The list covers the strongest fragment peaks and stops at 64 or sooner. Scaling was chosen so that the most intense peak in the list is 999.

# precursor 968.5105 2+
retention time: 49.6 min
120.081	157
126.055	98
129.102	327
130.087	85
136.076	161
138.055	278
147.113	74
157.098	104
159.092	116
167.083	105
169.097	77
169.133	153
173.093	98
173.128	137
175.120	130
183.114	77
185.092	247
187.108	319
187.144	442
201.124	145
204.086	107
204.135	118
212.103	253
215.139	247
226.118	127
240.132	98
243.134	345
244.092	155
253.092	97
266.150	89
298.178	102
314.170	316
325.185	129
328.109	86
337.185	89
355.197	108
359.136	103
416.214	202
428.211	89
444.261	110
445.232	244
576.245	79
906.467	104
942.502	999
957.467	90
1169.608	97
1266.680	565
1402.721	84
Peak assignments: 175.120 is y1 +R, 942.502 is y10, 1266.680 is y13 +PNI, 243.134 is b2 +IE, 314.170 is b3 +A, 215.139 is a2, 212.103 is int PGG, 325.185 is int PNI, 428.211 is int EALN
Matches:
  IEALNEPNIPGGVSEAGLR | fairly high
Mods: none
Calculated mass: 1935.0062 Da
Precursor neutral mass: 1935.006 Da
Termini: one end was not made by the enzyme
Stretches of unproven order: I1-E2, L4-E6, P7-I9, P10-L18

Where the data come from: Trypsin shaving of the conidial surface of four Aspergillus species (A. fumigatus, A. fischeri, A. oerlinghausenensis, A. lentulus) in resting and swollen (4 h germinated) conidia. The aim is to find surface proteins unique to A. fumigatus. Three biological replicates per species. Conditions of this sample: material: conidial surface peptides (trypsin shaving); medium: potato dextrose agar. The protease used was trypsin. MS used: Q Exactive HF.